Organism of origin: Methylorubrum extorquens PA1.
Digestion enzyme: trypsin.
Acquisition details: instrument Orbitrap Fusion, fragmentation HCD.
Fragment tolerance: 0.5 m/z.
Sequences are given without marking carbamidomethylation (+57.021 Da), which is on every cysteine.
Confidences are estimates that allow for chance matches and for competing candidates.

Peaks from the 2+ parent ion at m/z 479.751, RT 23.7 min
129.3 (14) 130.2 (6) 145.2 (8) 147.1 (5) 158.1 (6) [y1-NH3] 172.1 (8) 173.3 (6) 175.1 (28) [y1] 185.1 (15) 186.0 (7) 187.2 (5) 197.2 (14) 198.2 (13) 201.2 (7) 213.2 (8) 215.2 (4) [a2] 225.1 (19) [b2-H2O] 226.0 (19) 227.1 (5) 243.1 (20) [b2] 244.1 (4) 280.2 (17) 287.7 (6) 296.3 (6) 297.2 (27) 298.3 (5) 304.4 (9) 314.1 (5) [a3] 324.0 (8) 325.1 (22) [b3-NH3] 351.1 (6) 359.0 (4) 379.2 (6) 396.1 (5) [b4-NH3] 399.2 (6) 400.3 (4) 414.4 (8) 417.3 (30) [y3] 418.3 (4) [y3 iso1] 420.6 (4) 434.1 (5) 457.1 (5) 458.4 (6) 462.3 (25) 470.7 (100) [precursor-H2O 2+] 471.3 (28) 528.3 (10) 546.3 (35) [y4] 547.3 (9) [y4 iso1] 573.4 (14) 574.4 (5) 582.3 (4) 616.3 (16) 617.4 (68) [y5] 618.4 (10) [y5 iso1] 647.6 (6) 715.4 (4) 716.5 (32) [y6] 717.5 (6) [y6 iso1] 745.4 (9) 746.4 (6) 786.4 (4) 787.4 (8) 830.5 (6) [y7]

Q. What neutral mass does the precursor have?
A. Applying (m/z − 1.00728) × 2 yields 957.487 Da.

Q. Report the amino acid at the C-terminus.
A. Arginine (R)

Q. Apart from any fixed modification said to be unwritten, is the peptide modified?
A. None.

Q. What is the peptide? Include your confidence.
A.
1. QNVAELER [near certain, 99%]

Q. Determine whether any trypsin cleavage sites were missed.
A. No.

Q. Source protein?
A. Methyl-accepting chemotaxis protein (KEC54_15885, A0A2N9AQD0), residues 118 to 125.

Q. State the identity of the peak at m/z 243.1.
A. m/z 243.1 is assigned as b2, that is, the first 2 residues (QN), charge 1+.